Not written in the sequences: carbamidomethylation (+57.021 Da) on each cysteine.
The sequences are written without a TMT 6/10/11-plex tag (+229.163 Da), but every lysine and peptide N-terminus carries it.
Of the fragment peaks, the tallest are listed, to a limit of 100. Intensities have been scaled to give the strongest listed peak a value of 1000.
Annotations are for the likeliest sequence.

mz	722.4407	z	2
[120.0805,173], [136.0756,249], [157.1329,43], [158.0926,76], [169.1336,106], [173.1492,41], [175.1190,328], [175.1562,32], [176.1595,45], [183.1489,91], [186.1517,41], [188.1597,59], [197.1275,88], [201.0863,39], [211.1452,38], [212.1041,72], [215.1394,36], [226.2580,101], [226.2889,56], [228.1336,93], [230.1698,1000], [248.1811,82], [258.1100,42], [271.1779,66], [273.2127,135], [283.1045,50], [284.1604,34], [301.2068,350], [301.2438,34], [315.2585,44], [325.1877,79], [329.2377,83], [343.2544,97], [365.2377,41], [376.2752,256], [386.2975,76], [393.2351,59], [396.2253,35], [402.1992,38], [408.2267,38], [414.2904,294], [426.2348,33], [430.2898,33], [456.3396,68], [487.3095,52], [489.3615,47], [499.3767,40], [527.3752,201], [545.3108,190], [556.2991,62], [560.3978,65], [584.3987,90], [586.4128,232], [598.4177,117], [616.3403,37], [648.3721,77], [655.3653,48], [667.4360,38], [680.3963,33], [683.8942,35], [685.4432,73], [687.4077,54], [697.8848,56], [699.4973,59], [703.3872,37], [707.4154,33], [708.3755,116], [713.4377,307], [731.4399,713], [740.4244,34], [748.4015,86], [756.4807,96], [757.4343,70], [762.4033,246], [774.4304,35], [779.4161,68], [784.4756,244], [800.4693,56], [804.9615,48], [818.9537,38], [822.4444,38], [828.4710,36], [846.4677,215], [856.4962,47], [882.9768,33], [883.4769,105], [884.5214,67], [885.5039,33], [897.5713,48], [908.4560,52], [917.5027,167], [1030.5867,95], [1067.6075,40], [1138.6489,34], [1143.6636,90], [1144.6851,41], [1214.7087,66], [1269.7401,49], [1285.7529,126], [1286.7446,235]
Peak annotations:
| m/z | ion |
|---|---|
| 175.1190 | y1 |
| 731.4399 | y7 |
| 846.4677 | y8 |
| 917.5027 | y9 |
| 1030.5867 | y10 |
| 1143.6636 | y11 |
| 301.2068 | b1 |
| 414.2904 | b2 |
| 527.3752 | b3 |
| 598.4177 | b4 |
| 713.4377 | b5 |
| 784.4756 | b6 |
| 158.0926 | y1-NH3 |
| 271.1779 | y2-NH3 |
| 273.2127 | a1 |
| 386.2975 | a2 |
| 499.3767 | a3 |
| 685.4432 | a5 |
| 756.4807 | a6 |
| 258.1100 | internal-AN[Deamidated]A |
| 230.1698 | whole tag |
Peptide call: ALLAN[Deamidated]ALTSALR, confident
Modified residues: deamidation on N5
Precursor error: +0.6 ppm
Matched intensity: 46%
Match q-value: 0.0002
From protein: Transmembrane protein 33 (TMEM33, P57088)
Organism: Homo sapiens

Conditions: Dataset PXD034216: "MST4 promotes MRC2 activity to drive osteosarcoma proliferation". This sample is of Homo sapiens origin. Recorded for this sample: strain: SaOS-2; material: osteosarcoma cells; tmt mix: MST4 overexpression and empty vector control, three replicates each. Proteolysis was carried out with trypsin. The peptide ions were fragmented by HCD; the mass spectrometer was Orbitrap Fusion.